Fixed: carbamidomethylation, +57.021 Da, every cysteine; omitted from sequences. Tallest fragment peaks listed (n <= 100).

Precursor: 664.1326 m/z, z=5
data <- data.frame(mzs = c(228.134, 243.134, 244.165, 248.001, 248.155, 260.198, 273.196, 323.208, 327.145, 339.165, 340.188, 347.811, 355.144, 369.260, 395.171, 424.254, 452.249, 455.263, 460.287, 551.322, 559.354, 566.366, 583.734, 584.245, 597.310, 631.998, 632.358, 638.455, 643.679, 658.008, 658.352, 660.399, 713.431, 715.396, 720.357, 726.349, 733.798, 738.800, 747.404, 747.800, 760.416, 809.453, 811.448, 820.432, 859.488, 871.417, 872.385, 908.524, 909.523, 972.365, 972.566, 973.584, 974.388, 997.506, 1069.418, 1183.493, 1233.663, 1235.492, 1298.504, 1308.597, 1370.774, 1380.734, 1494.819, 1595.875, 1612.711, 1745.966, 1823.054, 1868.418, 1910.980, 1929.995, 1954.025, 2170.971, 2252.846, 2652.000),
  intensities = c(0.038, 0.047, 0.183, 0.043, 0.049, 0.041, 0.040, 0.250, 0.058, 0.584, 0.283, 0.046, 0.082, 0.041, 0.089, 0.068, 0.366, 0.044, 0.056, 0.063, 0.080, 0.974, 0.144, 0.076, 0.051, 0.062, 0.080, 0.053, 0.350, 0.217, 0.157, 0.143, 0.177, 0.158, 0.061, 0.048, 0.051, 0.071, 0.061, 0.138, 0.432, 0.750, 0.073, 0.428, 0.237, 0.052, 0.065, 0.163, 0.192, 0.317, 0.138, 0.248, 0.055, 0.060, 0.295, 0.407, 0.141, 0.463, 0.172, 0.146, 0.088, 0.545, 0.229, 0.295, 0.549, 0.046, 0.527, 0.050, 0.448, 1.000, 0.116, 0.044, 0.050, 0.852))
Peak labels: y2 +PK at 244.17; y5 +PPK at 566.37; y6 +F at 713.43; y8 +FL at 973.58; y13 at 1370.77; y17 at 1823.05; b8 at 972.37; b9 +P at 1069.42; b10++ +P at 583.73; b13++ +CPA at 747.80; b13-H2O++ at 738.80; int(LGG) at 228.13; int(PPK) at 323.21; int(PEL) at 340.19; int(CPP) at 355.14; int(LFPP) at 455.26
What it could be: {"SCD(-h2o)KTHTCPPCPAPELLGGPSVFLFPPKPK": "very low, 15%", "SCDKT(-h2o)HTCPPCPAPELLGGPSVFLFPPKPK": "very low, 10%", "SCDKTHT(-h2o)CPPCPAPELLGGPSVFLFPPKPK": "very low, 10%"}
Precursor neutral mass: 3315.627 Da

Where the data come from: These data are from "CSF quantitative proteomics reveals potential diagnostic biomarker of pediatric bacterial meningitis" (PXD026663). Source species: Homo sapiens. CSF 50 ul, RapigestSF denaturation, DTT reduction, IAM alkylation, overnight trypsin digestion, desalting; nanoLC (EASY-nLC 1000) Q Exactive Plus, 120 min gradient, DDA HCD. Sample conditions: material: cerebrospinal fluid. The digest was prepared with trypsin. Multiply charged fragments may be listed at their singly charged m/z, since the data were charge-deconvoluted.